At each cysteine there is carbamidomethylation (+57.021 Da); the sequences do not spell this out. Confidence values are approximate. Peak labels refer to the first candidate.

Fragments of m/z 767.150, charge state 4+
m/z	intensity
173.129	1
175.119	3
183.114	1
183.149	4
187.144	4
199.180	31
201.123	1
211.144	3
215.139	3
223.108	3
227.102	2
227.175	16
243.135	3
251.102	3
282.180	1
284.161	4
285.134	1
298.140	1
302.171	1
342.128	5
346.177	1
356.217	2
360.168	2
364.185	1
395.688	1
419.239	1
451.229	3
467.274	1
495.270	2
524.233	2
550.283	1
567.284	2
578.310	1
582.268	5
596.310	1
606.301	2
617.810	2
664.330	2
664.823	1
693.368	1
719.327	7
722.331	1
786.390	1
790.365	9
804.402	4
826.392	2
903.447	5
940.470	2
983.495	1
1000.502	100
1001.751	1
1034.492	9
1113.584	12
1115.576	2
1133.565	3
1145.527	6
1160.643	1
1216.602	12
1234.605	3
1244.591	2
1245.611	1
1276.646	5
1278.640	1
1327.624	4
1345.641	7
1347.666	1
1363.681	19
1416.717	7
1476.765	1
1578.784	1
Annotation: 175.119 = y1, 451.229 = y3, 582.268 = y4, 719.327 = y5, 360.168 = y5++, 790.365 = y6, 395.688 = y6++, 903.447 = y7, 1000.502 = y8, 1113.584 = y9, 1276.646 = y10, 1363.681 = y11, 1476.765 = y12, 227.175 = b2, 356.217 = b3, 199.180 = a2, 173.129 = internal VT-CO, 183.114 = internal VT-H2O, 183.149 = internal PI-CO, 187.144 = internal TI-CO, 201.123 = internal VT, 211.144 = internal PI, 215.139 = internal TI, 223.108 = internal SY-CO, 227.102 = internal EP, 243.135 = internal LE, 251.102 = internal SY, 282.180 = internal PLA, 284.161 = internal TIS-H2O, 285.134 = internal FH, 302.171 = internal TIS, 342.128 = internal PED, 346.177 = internal ISY-H2O, 364.185 = internal ISY, 419.239 = internal PLAH, 495.270 = internal PIFH, 550.283 = internal PLAHM, 693.368 = internal PIFHPT
Proposed peptide: LLEPIFHPTPEDVTISYLPLAHMFER
Estimated confidence: 0.99
Elemental formula: C144H217N33O39S; Calculated mass: 3064.5732 Da; Intensity explained: 75%; Bond coverage: 13 of 25; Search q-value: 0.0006; Precursor neutral mass: 3064.571 Da; Stretches of unproven order: P4-T14, F24-E25

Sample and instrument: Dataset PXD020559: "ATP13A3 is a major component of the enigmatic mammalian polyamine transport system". The sample derives from Cricetulus griseus. The enzyme used for digestion was trypsin. Tandem mass spectra were obtained on Q Exactive HF. Fragment peaks have been charge-reduced to 1+ wherever their charge could be determined.